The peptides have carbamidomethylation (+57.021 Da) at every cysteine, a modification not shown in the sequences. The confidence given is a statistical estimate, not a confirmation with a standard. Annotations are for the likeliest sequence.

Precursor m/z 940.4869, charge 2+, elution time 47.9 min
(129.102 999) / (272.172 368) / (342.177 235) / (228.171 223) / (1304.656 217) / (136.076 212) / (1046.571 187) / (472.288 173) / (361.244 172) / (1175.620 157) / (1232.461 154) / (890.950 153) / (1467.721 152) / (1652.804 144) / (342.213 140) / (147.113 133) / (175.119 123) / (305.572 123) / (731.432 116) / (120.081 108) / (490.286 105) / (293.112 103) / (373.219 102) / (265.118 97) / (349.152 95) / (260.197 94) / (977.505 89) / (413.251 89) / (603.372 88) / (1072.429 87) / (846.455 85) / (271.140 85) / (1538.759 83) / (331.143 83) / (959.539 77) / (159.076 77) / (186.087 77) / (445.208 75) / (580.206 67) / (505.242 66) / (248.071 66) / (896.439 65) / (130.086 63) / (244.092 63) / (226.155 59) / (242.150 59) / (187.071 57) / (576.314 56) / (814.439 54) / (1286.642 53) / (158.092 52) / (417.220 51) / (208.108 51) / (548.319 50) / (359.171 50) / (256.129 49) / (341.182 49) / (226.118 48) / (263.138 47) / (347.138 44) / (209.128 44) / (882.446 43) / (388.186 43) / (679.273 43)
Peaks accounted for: y1-H2O = 129.102, b2 = 228.171, y11 = 1304.656, imm. Y = 136.076, y9 = 1046.571, y3 = 361.244, y10 = 1175.620, y15^2 = 890.950, y12 = 1467.721, y14 = 1652.804, b3 = 342.213, y1 = 147.113, y6 = 731.432, y4 = 490.286, int(NAY) = 349.152, y2 = 260.197, b4 = 413.251, y5 = 603.372, y7 = 846.455, y13 = 1538.759, y8 = 959.539, y1-NH3 = 130.086, b5 = 576.314, y11-H2O = 1286.642, a5 = 548.319, y15-NH3^2 = 882.446
Proposed sequence: VKNAYEESLDQLETLK
Chance of being right: 0.99
Chemical formula: C82H134N20O30
Error: +0.9 ppm
Matched intensity: 55%
Bonds covered: 15 of 15
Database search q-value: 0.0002
Taxon: Mus musculus
Stretches of unproven order: none

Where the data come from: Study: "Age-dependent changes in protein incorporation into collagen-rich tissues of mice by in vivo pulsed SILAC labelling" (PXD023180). The material is from Mus musculus. Conditions of this sample: treatment: pulsed SILAC heavy lysine diet. Proteolytic enzyme: trypsin. Ion dissociation was performed by HCD.